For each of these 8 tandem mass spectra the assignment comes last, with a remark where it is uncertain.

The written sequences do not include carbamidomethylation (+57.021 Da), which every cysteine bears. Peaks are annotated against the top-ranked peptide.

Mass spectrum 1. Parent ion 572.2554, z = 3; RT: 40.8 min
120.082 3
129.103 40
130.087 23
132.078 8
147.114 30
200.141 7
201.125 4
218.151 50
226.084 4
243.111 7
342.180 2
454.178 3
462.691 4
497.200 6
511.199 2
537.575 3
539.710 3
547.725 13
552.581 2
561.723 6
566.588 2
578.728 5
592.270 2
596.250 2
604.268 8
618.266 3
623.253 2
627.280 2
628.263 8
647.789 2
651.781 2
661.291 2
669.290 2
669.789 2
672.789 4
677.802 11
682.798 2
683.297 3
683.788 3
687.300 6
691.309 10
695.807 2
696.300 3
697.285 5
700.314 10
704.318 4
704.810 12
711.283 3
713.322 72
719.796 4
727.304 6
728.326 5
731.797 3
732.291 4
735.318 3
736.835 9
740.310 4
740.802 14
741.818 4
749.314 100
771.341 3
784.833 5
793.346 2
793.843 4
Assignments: y1 at 147.11, y2 at 218.15, y11++ at 651.78, y12++ at 687.30, y13++ at 736.84, b2 at 243.11, b3 at 342.18, y1-H2O at 129.10, y1-NH3 at 130.09, y2-H2O at 200.14, y2-NH3 at 201.13, y13-NH3++ at 728.33, b2-NH3 at 226.08, p-NH3+++ at 566.59, imm F at 120.08
Putative peptide: NQVAMNPNNTIFDAK with a calcium ion in place of two protons (+37.947 Da); the site is not settled
Confidence: 40%
Other candidates: anything else (60%)

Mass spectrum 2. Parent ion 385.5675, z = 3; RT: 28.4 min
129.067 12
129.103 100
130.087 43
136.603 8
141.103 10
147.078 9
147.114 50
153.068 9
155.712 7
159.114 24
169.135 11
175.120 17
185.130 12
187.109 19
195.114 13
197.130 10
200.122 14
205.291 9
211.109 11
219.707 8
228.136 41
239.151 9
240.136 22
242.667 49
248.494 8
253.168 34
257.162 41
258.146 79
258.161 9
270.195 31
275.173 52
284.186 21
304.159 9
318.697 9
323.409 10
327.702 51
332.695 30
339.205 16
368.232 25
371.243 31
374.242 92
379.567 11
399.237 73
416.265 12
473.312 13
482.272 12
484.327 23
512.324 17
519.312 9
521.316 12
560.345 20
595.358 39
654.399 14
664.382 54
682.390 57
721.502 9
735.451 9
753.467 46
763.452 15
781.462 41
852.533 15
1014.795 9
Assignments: y1 at 147.11, y2 at 275.17, y3 at 374.24, y4 at 473.31, y5 at 560.35, y9++ at 521.32, b2 at 270.20, b3 at 399.24, b3++ at 200.12, b4 at 512.32, b5 at 595.36, b6 at 682.39, b7 at 781.46, y1-H2O at 129.10, y1-NH3 at 130.09, y2-H2O at 257.16, y2-NH3 at 258.15, b2-NH3 at 253.17, b6-H2O at 664.38, b6-H2O++ at 332.70, b7-H2O at 763.45, a3 at 371.24, a4 at 484.33, a6 at 654.40, a7 at 753.47, p-H2O+++ at 379.57, int. SV-CO at 159.11, int. LT[-18.0106]-CO at 169.14, int. SV at 187.11, int. LT[-18.0106] at 197.13, int. VQ at 228.14, int. RELT[-18.0106] at 482.27
Putative peptide: IRELT[-18.0106]SVVQK
Confidence: 90%
Mass error: -1.1 ppm

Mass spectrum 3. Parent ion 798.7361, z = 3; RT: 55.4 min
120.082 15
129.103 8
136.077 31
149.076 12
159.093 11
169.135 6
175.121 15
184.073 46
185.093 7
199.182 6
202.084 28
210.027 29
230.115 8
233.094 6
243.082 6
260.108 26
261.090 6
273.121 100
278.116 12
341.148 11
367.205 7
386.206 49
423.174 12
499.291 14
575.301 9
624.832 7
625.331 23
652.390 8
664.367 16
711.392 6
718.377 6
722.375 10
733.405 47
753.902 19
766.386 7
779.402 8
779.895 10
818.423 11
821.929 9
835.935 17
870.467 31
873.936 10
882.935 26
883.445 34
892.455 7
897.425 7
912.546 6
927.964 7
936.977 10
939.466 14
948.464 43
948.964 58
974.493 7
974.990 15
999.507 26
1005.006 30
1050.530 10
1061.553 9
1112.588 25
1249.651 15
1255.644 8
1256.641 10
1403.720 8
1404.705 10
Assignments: y1 at 175.12, y7 at 733.41, y7++ at 367.21, y8 at 870.47, y9 at 999.51, y10 at 1112.59, y11 at 1249.65, y11++ at 625.33, y14++ at 753.90, y15++ at 818.42, y16++ at 882.94, y17++ at 948.46, y18++ at 1005.01, y19++ at 1061.55, b2 at 202.08, b3 at 273.12, b4 at 386.21, b5 at 499.29, y16-H2O++ at 873.94, y17-H2O++ at 939.47, b2-H2O at 184.07, int. ME-H2O at 243.08, int. ME at 261.09, imm F at 120.08, y17++ M+1 at 948.96
Putative peptide: [+43.0058]-SAALLMEESGLHLEHPAAATFR
Confidence: 90%
Mass error: +2.8 ppm

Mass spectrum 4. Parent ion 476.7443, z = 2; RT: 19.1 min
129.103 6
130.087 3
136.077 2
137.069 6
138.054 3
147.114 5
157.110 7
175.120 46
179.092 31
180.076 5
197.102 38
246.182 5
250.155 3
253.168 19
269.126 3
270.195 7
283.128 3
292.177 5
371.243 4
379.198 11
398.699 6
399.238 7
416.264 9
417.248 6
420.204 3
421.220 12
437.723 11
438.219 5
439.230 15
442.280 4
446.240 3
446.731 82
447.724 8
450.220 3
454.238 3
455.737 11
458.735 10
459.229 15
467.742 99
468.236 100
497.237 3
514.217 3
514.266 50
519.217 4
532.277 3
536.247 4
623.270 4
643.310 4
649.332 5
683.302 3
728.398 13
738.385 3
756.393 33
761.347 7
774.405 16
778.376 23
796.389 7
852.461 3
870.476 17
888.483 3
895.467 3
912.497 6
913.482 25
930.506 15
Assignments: no ion series assigned
Putative peptide: no peptide assigned

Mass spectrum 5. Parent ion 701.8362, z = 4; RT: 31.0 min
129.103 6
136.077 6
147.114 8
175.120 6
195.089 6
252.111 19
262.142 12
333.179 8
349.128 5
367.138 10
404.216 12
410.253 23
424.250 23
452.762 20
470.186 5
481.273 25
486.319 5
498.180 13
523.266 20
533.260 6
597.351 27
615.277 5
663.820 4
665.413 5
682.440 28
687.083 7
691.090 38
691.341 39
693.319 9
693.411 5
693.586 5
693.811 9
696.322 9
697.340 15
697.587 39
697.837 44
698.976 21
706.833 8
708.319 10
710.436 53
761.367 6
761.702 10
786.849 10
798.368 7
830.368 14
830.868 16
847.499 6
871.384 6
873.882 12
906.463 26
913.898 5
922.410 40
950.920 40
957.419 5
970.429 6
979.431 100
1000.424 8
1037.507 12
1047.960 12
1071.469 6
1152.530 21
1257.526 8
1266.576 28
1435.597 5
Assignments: y1 at 175.12, y4 at 523.27, y13++ at 706.83, y14++ at 786.85, y15++ at 830.37, y16++ at 873.88, y17++ at 922.41, y17+++ at 615.28, y18++ at 950.92, y19++ at 979.43, y20++ at 1047.96, y20+++ at 698.98, y23+++ at 798.37, b5 at 597.35, b6 at 710.44, b7 at 847.50, b7++ at 424.25, b8++ at 452.76, b9++ at 481.27, b22+++ at 761.37, y17-NH3++ at 913.90, y19-H2O++ at 970.43, b6-NH3 at 693.41, a6 at 682.44, p-H2O++++ at 697.34, p-NH3++++ at 697.59, int. HG at 195.09, int. HGG at 252.11, imm Y at 136.08, p-NH3++++ M+1 at 697.84, b22+++ M+1 at 761.70, y15++ M+1 at 830.87
Putative peptide: [+43.0058]-RVLGQLHGGPSSCSATGTNRSDQYGR
Confidence: 30%
Other candidates: anything else (70%)

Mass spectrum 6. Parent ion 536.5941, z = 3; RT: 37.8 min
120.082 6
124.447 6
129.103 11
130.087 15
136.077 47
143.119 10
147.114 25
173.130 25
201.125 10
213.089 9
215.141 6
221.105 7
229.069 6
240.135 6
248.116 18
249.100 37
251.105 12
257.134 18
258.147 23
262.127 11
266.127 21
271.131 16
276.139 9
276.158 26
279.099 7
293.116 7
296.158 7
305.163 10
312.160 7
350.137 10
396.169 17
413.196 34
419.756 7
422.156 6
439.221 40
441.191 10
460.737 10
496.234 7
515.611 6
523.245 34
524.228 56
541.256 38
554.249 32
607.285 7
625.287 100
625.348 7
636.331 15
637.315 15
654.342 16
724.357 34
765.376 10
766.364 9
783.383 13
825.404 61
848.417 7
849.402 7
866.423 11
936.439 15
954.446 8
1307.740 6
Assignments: y1 at 147.11, y2 at 276.16, y3 at 439.22, y4 at 554.25, y5 at 625.29, y6 at 724.36, y7 at 825.40, y8 at 954.45, b2 at 266.13, b3 at 413.20, b4 at 541.26, b4++ at 271.13, b5 at 654.34, b6 at 783.38, y1-H2O at 129.10, y1-NH3 at 130.09, y2-H2O at 258.15, y8-H2O at 936.44, b2-H2O at 248.12, b2-NH3 at 249.10, b3-NH3 at 396.17, b4-H2O at 523.25, b4-NH3 at 524.23, b4-H2O++ at 262.13, b5-H2O at 636.33, b5-NH3 at 637.32, b6-H2O at 765.38, b6-NH3 at 766.36, b7-H2O at 866.42, int. TV-CO at 173.13, int. TV at 201.13, int. DY-CO at 251.11, int. FQ at 276.14, int. DY at 279.10, int. YE at 293.12, int. ADY at 350.14, imm F at 120.08, imm Y at 136.08
Putative peptide: QHFQIETVADYEK
Confidence: 99%
Mass error: -1.4 ppm

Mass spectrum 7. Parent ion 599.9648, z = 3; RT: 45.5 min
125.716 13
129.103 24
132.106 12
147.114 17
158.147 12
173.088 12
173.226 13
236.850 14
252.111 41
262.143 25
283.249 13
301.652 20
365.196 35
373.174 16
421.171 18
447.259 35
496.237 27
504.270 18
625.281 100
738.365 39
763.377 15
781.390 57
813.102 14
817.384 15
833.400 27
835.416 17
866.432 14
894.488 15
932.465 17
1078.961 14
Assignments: y1 at 147.11, y2 at 262.14, y4 at 504.27, y8 at 833.40, b2 at 252.11, b3 at 365.20, b4 at 496.24, b5 at 625.28, b6 at 738.37, b7 at 866.43, y1-H2O at 129.10, y3-H2O at 373.17, b15-H2O++ at 817.38
Putative peptide: [+43.0058]-AHIMEIQVNGGTIEDK
Confidence: 90%
Mass error: -0.1 ppm

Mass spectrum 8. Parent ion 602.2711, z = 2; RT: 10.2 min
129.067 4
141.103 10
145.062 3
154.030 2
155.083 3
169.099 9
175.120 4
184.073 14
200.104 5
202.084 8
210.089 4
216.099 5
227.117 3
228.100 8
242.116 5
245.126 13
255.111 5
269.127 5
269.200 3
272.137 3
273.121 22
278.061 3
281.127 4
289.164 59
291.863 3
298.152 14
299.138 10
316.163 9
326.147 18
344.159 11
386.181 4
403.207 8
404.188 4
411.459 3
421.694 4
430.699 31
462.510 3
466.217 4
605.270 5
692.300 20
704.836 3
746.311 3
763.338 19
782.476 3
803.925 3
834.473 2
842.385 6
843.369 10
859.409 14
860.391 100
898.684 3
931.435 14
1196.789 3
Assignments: y1 at 175.12, y2 at 289.16, y3 at 404.19, y5 at 605.27, y6 at 692.30, y7 at 763.34, y8 at 860.39, y8++ at 430.70, y9 at 931.44, y9++ at 466.22, b2 at 145.06, b3 at 202.08, b4 at 273.12, b5 at 344.16, y2-NH3 at 272.14, y3-H2O at 386.18, y7-NH3 at 746.31, y8-H2O at 842.39, y8-NH3 at 843.37, y8-H2O++ at 421.69, b3-H2O at 184.07, b4-H2O at 255.11, b5-H2O at 326.15, a4 at 245.13, a5 at 316.16, int. GA at 129.07, int. AP-CO at 141.10, int. AP at 169.10, int. GAA at 200.10, int. SGA at 216.10
Putative peptide: GSGAAPASSNN[+0.9840]NR
Confidence: 65%
Other candidates: GSGAAPASSN[+0.9840]NNR (35%)

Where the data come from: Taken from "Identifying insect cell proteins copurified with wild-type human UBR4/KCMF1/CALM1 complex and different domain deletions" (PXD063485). Sample source (organism): Trichoplusia ni. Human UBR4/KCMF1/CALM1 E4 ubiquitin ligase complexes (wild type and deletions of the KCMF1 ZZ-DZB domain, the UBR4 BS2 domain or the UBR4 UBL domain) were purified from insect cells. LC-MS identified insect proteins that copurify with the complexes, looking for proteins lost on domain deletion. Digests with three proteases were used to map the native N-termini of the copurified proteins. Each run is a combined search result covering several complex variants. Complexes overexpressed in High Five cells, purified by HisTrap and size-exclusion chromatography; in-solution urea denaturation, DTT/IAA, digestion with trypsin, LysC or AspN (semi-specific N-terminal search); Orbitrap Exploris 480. For digestion, trypsin was used. The measurements used Orbitrap Exploris 480 as the mass spectrometer and HCD for fragmentation.